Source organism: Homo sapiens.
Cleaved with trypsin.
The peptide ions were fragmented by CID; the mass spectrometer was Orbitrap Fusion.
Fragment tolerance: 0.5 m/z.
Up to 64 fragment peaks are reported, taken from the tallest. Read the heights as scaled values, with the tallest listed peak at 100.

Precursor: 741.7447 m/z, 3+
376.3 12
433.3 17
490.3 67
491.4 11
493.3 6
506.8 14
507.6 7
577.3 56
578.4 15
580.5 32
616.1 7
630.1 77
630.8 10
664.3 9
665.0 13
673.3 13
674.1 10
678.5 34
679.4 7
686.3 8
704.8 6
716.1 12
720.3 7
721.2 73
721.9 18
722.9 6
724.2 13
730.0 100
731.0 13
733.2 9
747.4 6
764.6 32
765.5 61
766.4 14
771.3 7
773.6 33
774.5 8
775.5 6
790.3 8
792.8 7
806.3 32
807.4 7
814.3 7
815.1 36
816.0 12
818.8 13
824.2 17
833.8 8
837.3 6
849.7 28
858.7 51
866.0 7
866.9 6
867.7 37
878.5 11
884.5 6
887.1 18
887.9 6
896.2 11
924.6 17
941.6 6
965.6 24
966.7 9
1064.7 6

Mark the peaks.
376.3 = y1, 433.3 = y2, 490.3 = y3, 577.3 = y4, 678.5 = y5, 765.5 = y6, 878.5 = y7, 965.6 = y8, 1064.7 = y9, 884.5 = b5, 506.8 = b6(2+), 580.5 = b7(2+), 630.1 = b8(2+), 673.3 = b9(2+), 730.0 = b10(2+), 773.6 = b11(2+), 824.2 = b12(2+), 867.7 = b13(2+), 896.2 = b14(2+), 664.3 = b9-H2O(2+), 721.2 = b10-H2O(2+), 764.6 = b11-H2O(2+), 815.1 = b12-H2O(2+), 858.7 = b13-H2O(2+), 887.1 = b14-H2O(2+), 924.6 = b15(2+) or y15-H2O(2+), 491.4 = y3 iso1, 578.4 = y4 iso1, 679.4 = y5 iso1, 766.4 = y6 iso1, 966.7 = y8 iso1

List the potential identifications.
{"(tmt)-QELFHQFVSLSTSGGK(tmt)": "99%"}

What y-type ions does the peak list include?
y1, y2, y3, y4, y5, y6, y7, y8 and y9.